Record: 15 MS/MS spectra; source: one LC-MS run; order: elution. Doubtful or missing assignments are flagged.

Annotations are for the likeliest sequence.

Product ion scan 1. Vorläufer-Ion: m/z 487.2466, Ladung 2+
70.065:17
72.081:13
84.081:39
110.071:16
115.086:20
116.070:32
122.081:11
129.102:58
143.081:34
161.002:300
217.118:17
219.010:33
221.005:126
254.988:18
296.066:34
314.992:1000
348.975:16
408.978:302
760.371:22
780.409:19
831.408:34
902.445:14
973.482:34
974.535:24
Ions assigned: immonium K-NH3 at 84.081 | immonium H at 110.071 | a2+ at 115.086 | b2+ at 143.081 | y6+ at 760.371 | y7+ at 831.408 | y8+ at 902.445 | prec+ at 973.482
Candidate sequences:
  AAASKNQHF (confidence 0.85)
  AAAVRQM[Oxidation]NP (confidence 0.05)
More than one peptide fits the precursor and some of the fragments.
Modifications: none | Elemental formula: C42H64N14O13 | Error: +0.9 ppm | Taxon: Homo sapiens | Residues whose order the peaks leave open: S4-F9

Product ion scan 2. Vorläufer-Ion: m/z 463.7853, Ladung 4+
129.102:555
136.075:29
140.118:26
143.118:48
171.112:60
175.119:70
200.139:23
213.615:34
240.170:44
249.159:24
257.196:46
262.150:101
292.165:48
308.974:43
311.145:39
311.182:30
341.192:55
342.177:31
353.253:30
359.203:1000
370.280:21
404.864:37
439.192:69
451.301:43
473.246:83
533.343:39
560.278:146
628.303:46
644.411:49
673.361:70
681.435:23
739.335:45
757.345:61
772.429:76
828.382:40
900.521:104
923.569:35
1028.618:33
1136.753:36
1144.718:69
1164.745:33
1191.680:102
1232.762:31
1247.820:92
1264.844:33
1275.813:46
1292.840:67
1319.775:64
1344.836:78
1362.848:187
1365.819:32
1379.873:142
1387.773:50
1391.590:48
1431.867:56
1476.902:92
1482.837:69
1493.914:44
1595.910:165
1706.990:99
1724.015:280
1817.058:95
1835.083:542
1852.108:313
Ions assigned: b2++ at 129.102 | immonium Y at 136.075 | y1+ at 175.119 | b2-NH3+ at 240.170 | b2+ at 257.196 | y2+ at 262.150 | internal YK at 292.165 | y3-H2O+ at 341.192 | y3-NH3+ at 342.177 | b3-NH3+ at 353.253 | y3+ at 359.203 | b3+ at 370.280 | y4+ at 473.246 | b4+ at 533.343 | y5+ at 560.278 | b5-NH3+ at 644.411 | y6+ at 673.361 | b11-H2O++ at 681.435 | y7+ at 772.429 | y8+ at 900.521 | y9+ at 1028.618 | y10+ at 1191.680 | a10+ at 1264.844 | b10-NH3+ at 1275.813 | b10+ at 1292.840 | y11+ at 1319.775 | b11-NH3+ at 1362.848 | b11+ at 1379.873 | y12+ at 1482.837 | b12+ at 1493.914 | y13+ at 1595.910 | y14-NH3+ at 1706.990 | y14+ at 1724.015 | prec+ at 1852.108
Candidate sequences:
  KKIYKYKKVLSNPSR (confidence 0.99)
Modifications: none | Elemental formula: C86H146N24O21 | Error: +1.4 ppm | Taxon: Homo sapiens | Residues whose order the peaks leave open: none

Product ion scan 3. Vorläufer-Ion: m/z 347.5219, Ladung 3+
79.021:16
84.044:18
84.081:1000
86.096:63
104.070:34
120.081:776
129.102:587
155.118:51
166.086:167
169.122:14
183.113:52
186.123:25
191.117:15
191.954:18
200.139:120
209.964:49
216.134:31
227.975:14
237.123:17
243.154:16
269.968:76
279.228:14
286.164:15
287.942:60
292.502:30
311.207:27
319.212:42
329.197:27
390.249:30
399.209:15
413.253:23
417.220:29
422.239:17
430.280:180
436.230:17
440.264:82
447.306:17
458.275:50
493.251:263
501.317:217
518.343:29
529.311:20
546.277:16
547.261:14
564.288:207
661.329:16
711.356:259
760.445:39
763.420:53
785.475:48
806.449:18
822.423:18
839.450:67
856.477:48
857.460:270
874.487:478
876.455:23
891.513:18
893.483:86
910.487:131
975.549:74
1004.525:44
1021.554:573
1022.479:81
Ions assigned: immonium Q-NH3 at 84.044 | immonium K-NH3 at 84.081 | immonium F at 120.081 | y1+ at 166.086 | y3++ at 183.113 | y2+ at 237.123 | y4+ at 422.239 | y6-NH3+ at 661.329 | y7+ at 806.449 | b8-H2O+ at 857.460 | y8-NH3+ at 876.455 | y8+ at 893.483
Candidate sequences:
  FSKQQGKAF (confidence 0.99)
Modifications: none | Elemental formula: C48H73N13O13 | Error: -1.2 ppm | Taxon: Homo sapiens | Residues whose order the peaks leave open: K3-Q5
Probably mixed in: KAKFAGRNF, 3+, precursor 346.87. Ions: b2+ at 200.139 | y3+ at 436.230 | y4+ at 493.251 | y5+ at 564.288 | y6+ at 711.356 | y7+ at 839.450 | y8+ at 910.487

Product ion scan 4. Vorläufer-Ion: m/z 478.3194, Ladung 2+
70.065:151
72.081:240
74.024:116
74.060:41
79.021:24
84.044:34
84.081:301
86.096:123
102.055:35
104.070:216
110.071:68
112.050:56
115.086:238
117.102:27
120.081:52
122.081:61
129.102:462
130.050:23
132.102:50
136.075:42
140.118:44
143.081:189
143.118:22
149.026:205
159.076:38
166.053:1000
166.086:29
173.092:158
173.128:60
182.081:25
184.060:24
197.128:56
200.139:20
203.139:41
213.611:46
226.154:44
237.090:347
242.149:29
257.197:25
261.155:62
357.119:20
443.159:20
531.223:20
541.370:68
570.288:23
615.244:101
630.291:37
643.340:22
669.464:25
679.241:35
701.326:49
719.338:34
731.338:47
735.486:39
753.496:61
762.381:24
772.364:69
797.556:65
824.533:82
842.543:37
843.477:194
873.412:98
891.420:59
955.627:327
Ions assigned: immonium P at 70.065 | immonium K-NH3 at 84.081 | immonium L/I at 86.096 | y1+ at 132.102 | b2+ at 159.076 | y2+ at 203.139 | y5+ at 541.370 | y6+ at 669.464 | b7-H2O+ at 735.486 | b7+ at 753.496 | y7+ at 797.556 | b8+ at 824.533 | prec+ at 955.627
Candidate sequences:
  SAKKPKLAL (confidence 0.90)
Modifications: none | Elemental formula: C44H82N12O11 | Error: +1.7 ppm | Taxon: Homo sapiens | Residues whose order the peaks leave open: S1-A2, P5-L7

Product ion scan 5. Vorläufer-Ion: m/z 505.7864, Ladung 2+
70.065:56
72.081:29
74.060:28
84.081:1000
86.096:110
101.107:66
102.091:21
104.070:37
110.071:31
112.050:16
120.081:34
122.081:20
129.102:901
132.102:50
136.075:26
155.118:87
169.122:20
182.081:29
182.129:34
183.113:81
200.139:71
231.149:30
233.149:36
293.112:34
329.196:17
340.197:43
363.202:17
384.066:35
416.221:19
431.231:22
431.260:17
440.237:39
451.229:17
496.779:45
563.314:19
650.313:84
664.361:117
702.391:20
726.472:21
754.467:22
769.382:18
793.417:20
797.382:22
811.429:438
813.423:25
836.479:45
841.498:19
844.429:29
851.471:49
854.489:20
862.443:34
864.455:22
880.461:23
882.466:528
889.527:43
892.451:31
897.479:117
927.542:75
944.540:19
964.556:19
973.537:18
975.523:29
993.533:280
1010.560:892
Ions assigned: immonium T at 74.060 | immonium K-NH3 at 84.081 | immonium L/I at 86.096 | a1+ at 101.107 | immonium F at 120.081 | y1+ at 132.102 | b2-H2O+ at 182.129 | b2-NH3+ at 183.113 | b2+ at 200.139 | y2+ at 233.149 | b3-H2O+ at 329.196 | b4-NH3+ at 431.231 | b8++ at 440.237 | prec-H2O++ at 496.779 | y5+ at 563.314 | y6+ at 664.361 | y7-H2O+ at 793.417 | y7+ at 811.429 | b8-NH3+ at 862.443 | y8-H2O+ at 864.455 | y8+ at 882.466 | prec+ at 1010.560
Candidate sequences:
  KAFTRSSTL (confidence 0.98)
Modifications: none | Elemental formula: C44H75N13O14 | Error: +2.6 ppm | Residues whose order the peaks leave open: R5-S7
Probably mixed in: KSFPGGKEY, 2+, precursor 506.76. Ions: y1+ at 182.081 | b3+ at 363.202 | y6+ at 650.313 | b7+ at 702.391 | y7+ at 797.382

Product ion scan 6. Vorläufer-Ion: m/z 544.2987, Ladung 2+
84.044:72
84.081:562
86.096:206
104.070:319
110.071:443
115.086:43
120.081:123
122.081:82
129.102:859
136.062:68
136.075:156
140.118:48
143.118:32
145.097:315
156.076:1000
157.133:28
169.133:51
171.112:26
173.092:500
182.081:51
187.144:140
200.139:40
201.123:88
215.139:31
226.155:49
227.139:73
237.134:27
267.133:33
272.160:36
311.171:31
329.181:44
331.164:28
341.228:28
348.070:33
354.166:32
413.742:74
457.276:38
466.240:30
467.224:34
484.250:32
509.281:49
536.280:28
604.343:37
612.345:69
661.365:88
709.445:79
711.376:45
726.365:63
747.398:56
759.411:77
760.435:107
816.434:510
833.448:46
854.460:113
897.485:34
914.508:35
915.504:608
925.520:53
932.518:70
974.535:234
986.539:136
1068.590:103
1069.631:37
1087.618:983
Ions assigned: immonium Q-NH3 at 84.044 | immonium K-NH3 at 84.081 | immonium H at 110.071 | immonium F at 120.081 | internal AV-CO at 143.118 | a2+ at 145.097 | y1+ at 156.076 | internal AV at 171.112 | b2+ at 173.092 | internal TV at 201.123 | y2-H2O+ at 237.134 | b3+ at 272.160 | b4-H2O+ at 311.171 | b4+ at 329.181 | internal KQTV at 457.276 | y4-H2O+ at 466.240 | y4-NH3+ at 467.224 | y4+ at 484.250 | b6+ at 604.343 | y5+ at 612.345 | y6+ at 759.411 | y7+ at 816.434 | b8+ at 833.448 | y8-H2O+ at 897.485 | b9-H2O+ at 914.508 | y8+ at 915.504 | b9+ at 932.518 | y9+ at 986.539
Candidate sequences:
  TAVGFKQTVH (confidence 0.99)
Modifications: none | Elemental formula: C49H78N14O14 | Error: +0.6 ppm | Taxon: Homo sapiens | Residues whose order the peaks leave open: Q7-T8

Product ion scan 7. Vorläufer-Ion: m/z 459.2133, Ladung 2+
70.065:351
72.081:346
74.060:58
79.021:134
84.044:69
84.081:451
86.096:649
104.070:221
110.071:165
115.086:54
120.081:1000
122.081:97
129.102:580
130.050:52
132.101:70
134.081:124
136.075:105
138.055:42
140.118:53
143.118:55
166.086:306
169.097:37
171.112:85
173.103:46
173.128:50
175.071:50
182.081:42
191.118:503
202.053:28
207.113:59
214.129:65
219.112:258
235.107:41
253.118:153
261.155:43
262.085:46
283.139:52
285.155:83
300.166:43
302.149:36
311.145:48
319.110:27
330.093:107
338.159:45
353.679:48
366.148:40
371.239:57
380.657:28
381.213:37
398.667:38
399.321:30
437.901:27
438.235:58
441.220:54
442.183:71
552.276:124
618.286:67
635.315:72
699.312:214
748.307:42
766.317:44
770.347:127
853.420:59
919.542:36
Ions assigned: immonium K-NH3 at 84.081 | immonium F at 120.081 | y1+ at 166.086 | a2+ at 191.118 | b2+ at 219.112 | y2-H2O+ at 235.107 | y2+ at 253.118 | internal NGK at 300.166 | b3-CH4SO+ at 302.149 | b3+ at 366.148 | y3+ at 381.213 | y4+ at 438.235 | y5+ at 552.276 | y6-CH4SO+ at 635.315 | y6+ at 699.312 | y7+ at 770.347
Candidate sequences:
  FAM[Oxidation]NGKSF (confidence 0.99)
Modifications: oxidation on M3 | Elemental formula: C41H60N10O12S | Error: +0.8 ppm | Taxon: Homo sapiens | Residues whose order the peaks leave open: none

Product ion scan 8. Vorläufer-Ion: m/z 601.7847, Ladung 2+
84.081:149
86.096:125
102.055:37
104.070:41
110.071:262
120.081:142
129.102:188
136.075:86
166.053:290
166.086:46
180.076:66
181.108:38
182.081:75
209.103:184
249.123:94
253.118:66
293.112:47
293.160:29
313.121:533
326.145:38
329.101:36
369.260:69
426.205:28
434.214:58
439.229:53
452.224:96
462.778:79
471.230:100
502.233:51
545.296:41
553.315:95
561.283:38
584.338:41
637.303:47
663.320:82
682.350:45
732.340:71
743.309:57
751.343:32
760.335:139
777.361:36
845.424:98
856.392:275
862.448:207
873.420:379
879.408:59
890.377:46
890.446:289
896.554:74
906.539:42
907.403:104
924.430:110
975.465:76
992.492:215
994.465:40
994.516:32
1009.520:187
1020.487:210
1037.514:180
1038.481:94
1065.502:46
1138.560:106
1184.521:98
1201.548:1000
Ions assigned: immonium K-NH3 at 84.081 | immonium L/I at 86.096 | y1-CH4SO+ at 102.055 | immonium H at 110.071 | immonium F at 120.081 | y1+ at 166.053 | a2+ at 181.108 | b2+ at 209.103 | y2-CH4SO+ at 249.123 | y2+ at 313.121 | internal PNN at 326.145 | y3+ at 426.205 | b4-H2O+ at 434.214 | internal PNNL at 439.229 | b4+ at 452.224 | b6+ at 663.320 | y6+ at 751.343 | b7-NH3+ at 760.335 | b7+ at 777.361 | a8+ at 862.448 | b8-NH3+ at 873.420 | b8+ at 890.446 | y8+ at 994.465 | a9+ at 1009.520 | b9-NH3+ at 1020.487 | b9+ at 1037.514 | y9+ at 1065.502
Candidate sequences:
  HAKDPNNLFM[Oxidation] (confidence 0.99)
Modifications: oxidation on M10 | Elemental formula: C52H79N15O16S | Error: -0.1 ppm | Taxon: Homo sapiens | Residues whose order the peaks leave open: K3-D4, P5-N6

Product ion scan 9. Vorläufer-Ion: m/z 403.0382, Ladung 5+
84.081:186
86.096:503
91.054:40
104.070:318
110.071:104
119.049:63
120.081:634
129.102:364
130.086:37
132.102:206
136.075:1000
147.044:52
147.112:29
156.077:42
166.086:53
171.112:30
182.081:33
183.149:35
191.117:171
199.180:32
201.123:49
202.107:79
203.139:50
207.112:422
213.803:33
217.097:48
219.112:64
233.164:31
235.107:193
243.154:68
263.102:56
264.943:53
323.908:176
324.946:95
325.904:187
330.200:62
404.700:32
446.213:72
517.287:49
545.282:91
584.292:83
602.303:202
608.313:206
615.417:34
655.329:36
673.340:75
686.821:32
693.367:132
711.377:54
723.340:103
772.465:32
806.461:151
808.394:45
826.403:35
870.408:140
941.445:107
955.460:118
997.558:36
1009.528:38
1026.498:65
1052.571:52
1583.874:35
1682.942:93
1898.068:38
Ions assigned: immonium K-NH3 at 84.081 | immonium L/I at 86.096 | immonium H at 110.071 | immonium F at 120.081 | y1-H2O+ at 129.102 | y1-NH3+ at 130.086 | y1+ at 147.112 | b2+ at 201.123 | y5+ at 615.417 | y12+ at 1583.874 | y13+ at 1682.942 | y15+ at 1898.068
Candidate sequences:
  LSKVWRDQHFVKIQVK (confidence 0.90)
Modifications: none | Elemental formula: C94H151N27O22 | Error: +1.0 ppm | Taxon: Homo sapiens | Residues whose order the peaks leave open: W5-V11, K12-V15

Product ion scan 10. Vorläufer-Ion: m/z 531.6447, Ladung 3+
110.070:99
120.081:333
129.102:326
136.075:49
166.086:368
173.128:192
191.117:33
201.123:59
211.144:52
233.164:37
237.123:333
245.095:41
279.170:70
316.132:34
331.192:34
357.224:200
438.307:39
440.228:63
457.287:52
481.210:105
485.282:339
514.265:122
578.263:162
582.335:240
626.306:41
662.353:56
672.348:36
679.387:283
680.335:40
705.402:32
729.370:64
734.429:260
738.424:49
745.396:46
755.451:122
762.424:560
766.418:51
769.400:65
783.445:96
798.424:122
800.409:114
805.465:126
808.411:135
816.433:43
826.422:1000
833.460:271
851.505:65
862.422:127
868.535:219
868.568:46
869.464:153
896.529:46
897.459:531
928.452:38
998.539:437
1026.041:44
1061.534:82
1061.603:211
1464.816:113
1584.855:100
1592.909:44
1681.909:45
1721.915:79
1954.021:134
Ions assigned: immonium F at 120.081 | b4-NH3++ at 211.144 | b4+ at 438.307 | y9++ at 514.265 | y6+ at 680.335 | y8+ at 928.452 | y13+ at 1464.816 | prec+ at 1592.909
Candidate sequences:
  KPLVKVTFFQNGKS (confidence 0.90)
Modifications: none | Elemental formula: C75H121N19O19 | Error: +2.3 ppm | Residues whose order the peaks leave open: P2-V4, T7-F8, F9-S14

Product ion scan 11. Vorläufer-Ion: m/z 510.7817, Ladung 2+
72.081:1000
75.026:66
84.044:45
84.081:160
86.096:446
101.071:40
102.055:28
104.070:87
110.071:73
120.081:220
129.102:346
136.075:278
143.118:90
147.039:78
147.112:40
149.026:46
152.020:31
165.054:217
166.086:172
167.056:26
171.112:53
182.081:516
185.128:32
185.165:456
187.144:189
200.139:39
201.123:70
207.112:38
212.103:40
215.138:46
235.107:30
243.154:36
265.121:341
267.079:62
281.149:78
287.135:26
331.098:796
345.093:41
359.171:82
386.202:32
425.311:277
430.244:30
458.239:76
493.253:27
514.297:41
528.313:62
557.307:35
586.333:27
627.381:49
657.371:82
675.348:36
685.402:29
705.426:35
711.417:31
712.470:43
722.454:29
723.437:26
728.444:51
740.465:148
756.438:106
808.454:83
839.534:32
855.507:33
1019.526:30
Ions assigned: immonium V at 72.081 | immonium K-NH3 at 84.081 | y1-CH4SO+ at 102.055 | immonium F at 120.081 | a2+ at 143.118 | b2+ at 171.112 | y2-CH4SO+ at 201.123 | y2+ at 265.121 | internal PNF at 359.171 | internal PNFV at 458.239 | internal PNFVV at 557.307 | b6+ at 657.371 | a7+ at 728.444 | b7+ at 756.438 | b8+ at 855.507
Candidate sequences:
  VAKPNFVVM[Oxidation] (confidence 0.95)
Modifications: oxidation on M9 | Elemental formula: C47H77N11O12S | Error: +1.4 ppm | Taxon: Homo sapiens | Residues whose order the peaks leave open: V1-A2, K3-F6

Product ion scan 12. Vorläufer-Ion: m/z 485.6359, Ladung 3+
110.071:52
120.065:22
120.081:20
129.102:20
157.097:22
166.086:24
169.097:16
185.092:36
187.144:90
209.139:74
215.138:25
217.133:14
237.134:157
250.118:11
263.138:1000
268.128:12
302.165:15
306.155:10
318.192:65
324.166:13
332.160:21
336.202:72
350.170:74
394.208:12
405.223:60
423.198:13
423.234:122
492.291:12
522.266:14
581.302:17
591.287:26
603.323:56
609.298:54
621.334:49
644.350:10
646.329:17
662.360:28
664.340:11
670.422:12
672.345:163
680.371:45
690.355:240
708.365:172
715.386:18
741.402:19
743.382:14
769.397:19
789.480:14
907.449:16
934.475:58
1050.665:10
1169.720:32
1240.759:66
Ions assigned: y1+ at 120.065 | a2+ at 187.144 | b2+ at 215.138 | y7+ at 789.480 | y11+ at 1169.720 | y12+ at 1240.759
Candidate sequences:
  TIAPALVSKKLNVT (confidence 0.90)
Modifications: none | Elemental formula: C66H119N17O19 | Error: -0.6 ppm | Taxon: Homo sapiens | Residues whose order the peaks leave open: T1-I2, P4-V7, S8-V13

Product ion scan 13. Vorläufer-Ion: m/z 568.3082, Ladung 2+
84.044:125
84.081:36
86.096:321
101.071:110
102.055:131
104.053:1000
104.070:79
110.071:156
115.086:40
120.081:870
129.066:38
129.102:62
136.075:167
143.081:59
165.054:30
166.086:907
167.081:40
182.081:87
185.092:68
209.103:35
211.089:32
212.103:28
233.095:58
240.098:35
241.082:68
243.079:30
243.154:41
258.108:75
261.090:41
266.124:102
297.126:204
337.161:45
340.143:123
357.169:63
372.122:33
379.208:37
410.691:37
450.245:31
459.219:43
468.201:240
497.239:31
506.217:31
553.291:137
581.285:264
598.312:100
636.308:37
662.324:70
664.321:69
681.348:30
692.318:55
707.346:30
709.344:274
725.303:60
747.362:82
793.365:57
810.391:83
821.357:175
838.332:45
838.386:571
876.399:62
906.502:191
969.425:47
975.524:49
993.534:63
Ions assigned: immonium E-H2O at 84.044 | immonium L/I at 86.096 | immonium E at 102.055 | immonium H at 110.071 | a2+ at 115.086 | b2+ at 143.081 | b3-H2O+ at 212.103 | y8+ at 906.502 | y9-H2O+ at 975.524 | y9+ at 993.534
Candidate sequences:
  AASPNAEIHIL (confidence 0.60)
  other (confidence 0.40)

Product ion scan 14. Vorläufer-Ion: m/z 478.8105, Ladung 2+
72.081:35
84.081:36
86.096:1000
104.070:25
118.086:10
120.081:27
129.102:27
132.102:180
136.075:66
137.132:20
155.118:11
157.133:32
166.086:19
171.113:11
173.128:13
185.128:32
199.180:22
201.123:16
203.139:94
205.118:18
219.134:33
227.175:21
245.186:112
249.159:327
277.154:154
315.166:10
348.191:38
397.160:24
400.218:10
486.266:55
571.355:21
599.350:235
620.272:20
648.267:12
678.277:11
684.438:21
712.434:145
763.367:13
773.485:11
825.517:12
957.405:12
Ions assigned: immonium K-NH3 at 84.081 | immonium L/I at 86.096 | y1+ at 132.102 | y2-H2O+ at 227.175 | y2+ at 245.186 | internal ASQI at 400.218 | b5+ at 486.266 | a6+ at 571.355 | b6+ at 599.350 | a7+ at 684.438 | b7+ at 712.434 | b8+ at 825.517
Candidate sequences:
  KAASQILIL (confidence 0.80)
  other (confidence 0.20)

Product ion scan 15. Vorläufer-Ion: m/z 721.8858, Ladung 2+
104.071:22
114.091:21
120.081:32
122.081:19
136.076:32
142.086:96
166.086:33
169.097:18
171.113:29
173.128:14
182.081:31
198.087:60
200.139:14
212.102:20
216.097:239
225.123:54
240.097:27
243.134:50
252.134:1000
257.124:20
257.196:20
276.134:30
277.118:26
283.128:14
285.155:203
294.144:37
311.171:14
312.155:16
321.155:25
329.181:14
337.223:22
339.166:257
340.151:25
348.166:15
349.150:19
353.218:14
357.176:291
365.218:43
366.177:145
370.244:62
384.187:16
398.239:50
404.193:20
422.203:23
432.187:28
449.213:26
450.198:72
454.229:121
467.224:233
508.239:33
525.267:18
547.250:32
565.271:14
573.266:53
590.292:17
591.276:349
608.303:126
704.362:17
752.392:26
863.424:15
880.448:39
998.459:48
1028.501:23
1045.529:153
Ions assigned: immonium F at 120.081 | y1+ at 166.086 | b2+ at 171.113 | y2-H2O+ at 276.134 | y2-NH3+ at 277.118 | b3+ at 285.155 | y2+ at 294.144 | a4+ at 370.244 | b4+ at 398.239 | y3-H2O+ at 404.193 | y3+ at 422.203 | y9-NH3+ at 1028.501 | y9+ at 1045.529
Candidate sequences:
  VANLPPSLTQQQF (confidence 0.90)
Modifications: none | Elemental formula: C65H103N17O20 | Error: +0.4 ppm | Taxon: Homo sapiens | Residues whose order the peaks leave open: V1-A2, P5-Q10

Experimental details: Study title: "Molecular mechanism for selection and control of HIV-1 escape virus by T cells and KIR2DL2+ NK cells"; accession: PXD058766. Species listed for the study: Homo sapiens and Human immunodeficiency virus 1. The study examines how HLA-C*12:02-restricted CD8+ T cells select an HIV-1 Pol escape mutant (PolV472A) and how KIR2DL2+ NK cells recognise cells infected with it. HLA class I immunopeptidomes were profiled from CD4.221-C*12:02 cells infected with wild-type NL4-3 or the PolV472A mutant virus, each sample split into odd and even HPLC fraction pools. Experimental condition: strain: CD4.221-C*12:02; material: B lymphoblastoid cells; treatment: HIV-1 NL4-3 infection; genotype: virus wild type; time: 3 days post infection; extract: HLA class I peptides (W6/32 immunoprecipitation); fraction: odd fraction pool. No protease was used to prepare these peptides. Measurements were performed with Q Exactive HF as the instrument.